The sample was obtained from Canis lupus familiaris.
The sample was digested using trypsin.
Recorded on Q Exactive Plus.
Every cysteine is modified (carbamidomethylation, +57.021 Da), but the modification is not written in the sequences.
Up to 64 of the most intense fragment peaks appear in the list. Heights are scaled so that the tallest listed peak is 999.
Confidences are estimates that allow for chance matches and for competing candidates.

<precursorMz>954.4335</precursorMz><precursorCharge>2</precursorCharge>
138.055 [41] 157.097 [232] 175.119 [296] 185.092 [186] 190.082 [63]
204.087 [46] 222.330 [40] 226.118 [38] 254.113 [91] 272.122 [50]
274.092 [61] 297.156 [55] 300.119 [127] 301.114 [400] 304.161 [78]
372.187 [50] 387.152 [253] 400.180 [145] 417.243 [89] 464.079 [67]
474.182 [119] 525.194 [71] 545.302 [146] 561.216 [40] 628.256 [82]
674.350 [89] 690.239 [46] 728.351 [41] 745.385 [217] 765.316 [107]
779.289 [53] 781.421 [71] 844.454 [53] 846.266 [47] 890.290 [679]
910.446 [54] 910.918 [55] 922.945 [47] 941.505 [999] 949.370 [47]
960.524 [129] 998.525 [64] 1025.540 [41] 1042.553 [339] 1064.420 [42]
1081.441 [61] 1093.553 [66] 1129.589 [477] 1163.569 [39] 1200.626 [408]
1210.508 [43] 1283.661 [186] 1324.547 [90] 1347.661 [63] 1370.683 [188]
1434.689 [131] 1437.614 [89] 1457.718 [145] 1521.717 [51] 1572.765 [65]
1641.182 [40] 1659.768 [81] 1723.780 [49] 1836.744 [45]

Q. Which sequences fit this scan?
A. SPSDSSM[+15.9949]ASTPVAEQIER
Certainty: 99%

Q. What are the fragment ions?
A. 175.119 -> y1+; 304.161 -> y2+; 417.243 -> y3+; 545.302 -> y4+; 674.350 -> y5+; 745.385 -> y6+; 844.454 -> y7+; 941.505 -> y8+; 1042.553 -> y9+; 1129.589 -> y10+; 1200.626 -> y11+; 1347.661 -> y12+; 1434.689 -> y13+; 1521.717 -> y14+; 1723.780 -> y16+; 910.918 -> y17++; 185.092 -> b2+; 272.122 -> b3+; 387.152 -> b4+; 474.182 -> b5+; 561.216 -> b6+; 779.289 -> b8+; 1064.420 -> b11+; 728.351 -> y6-NH3+; 1025.540 -> y9-NH3+; 1283.661 -> y12-CH4SO+; 1370.683 -> y13-CH4SO+; 1457.718 -> y14-CH4SO+; 254.113 -> b3-H2O+; 690.239 -> b7-H2O+; 949.370 -> b10-H2O+; 157.097 -> a2+; 300.119 -> internal PSD

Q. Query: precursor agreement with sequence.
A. Calculation gives m/z 954.4362, hence an error of -2.8 ppm.